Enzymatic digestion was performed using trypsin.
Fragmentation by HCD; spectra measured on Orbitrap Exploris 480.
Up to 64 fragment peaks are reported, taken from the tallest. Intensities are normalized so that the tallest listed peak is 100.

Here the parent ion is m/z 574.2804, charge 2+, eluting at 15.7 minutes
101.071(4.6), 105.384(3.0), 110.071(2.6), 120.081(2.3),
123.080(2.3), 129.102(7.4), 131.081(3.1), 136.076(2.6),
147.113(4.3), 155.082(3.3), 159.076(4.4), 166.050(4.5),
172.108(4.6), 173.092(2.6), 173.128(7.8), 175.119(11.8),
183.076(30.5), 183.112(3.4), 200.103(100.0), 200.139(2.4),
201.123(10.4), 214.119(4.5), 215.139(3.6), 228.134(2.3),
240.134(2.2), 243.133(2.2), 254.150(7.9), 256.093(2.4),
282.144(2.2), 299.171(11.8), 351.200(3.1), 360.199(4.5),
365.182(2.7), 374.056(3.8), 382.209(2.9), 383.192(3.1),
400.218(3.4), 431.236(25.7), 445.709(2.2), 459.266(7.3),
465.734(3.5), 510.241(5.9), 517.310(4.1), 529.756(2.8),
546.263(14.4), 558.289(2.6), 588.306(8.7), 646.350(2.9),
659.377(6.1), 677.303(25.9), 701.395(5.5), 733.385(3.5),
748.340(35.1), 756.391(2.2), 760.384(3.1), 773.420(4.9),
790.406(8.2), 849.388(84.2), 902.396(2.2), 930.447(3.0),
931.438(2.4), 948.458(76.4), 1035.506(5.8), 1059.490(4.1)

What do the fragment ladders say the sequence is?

In neutral form, the 2+ precursor at m/z 574.2804 has a mass of 1146.546 Da.

Take water plus a proton (19.018) as the start and read the y series from the C-terminus:
y1 175.119: +156.101 = R
y3 360.199: +185.080 = possibly A + N, or G + Q (order not shown)
y4 431.236: +71.037 = A
y5 546.263: +115.027 = D
y6 677.303: +131.040 = M
y7 748.340: +71.037 = A
y8 849.388: +101.048 = T
y9 948.458: +99.070 = V
What remains between the final y ion and the whole peptide (MH+)? 199.10 = possibly A + Q (order not shown)

Start at 1.007 (a proton) and follow the b series from the N-terminus:
b2 200.103: +199.096 = possibly A + Q (order not shown)
b3 299.171: +99.068 = V
b4 400.218: +101.047 = T

What the steps support is [199.096 Da]VTAMDA[185.080 Da]R; they leave the rest open.

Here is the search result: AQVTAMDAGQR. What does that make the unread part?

AQ accounts for the 199.096 gap (calc. 199.096).
GQ accounts for the 185.080 gap (calc. 185.080).
Calculated mass 1146.545 Da; observed 1146.546 Da.

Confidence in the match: 0.99
Annotated peaks:
101.071 → imm Q
155.082 → TA-H2O internal
172.108 → a2
173.092 → TA internal
173.128 → VT-CO internal
175.119 → y1
183.076 → b2-NH3
183.112 → VT-H2O internal
200.103 → b2
200.139 → QV-CO internal
201.123 → VT internal
228.134 → QV internal
282.144 → b3-NH3
299.171 → b3
360.199 → y3
382.209 → b4-H2O
383.192 → b4-NH3
400.218 → b4
431.236 → y4
529.756 → y10-H2O(2+)
546.263 → y5
677.303 → y6
748.340 → y7
849.388 → y8
930.447 → y9-H2O
931.438 → y9-NH3
948.458 → y9
1059.490 → y10-NH3